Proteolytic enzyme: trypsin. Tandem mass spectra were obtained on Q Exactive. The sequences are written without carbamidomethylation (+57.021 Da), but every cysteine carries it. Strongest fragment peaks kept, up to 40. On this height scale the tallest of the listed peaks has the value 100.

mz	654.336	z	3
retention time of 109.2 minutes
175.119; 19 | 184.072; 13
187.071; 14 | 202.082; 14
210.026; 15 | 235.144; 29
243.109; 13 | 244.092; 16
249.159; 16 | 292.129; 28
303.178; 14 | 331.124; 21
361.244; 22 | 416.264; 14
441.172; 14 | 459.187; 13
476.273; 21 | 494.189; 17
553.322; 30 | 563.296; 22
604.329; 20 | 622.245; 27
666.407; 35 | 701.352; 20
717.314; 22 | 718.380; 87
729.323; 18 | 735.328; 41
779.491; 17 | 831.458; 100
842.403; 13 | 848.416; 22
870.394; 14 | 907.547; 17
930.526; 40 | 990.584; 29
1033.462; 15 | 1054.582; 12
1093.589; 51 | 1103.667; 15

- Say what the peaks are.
  175.119 y1+; 303.178 y2+; 416.264 y3+; 553.322 y4+; 666.407 y5+; 779.491 y6+; 907.547 y7+; 1054.582 y8+; 990.584 y8-CH4SO+; 1103.667 y9-CH4SO+

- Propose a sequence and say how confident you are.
  #1 DSNNSYLIM[Oxidation]QILHLQR [high]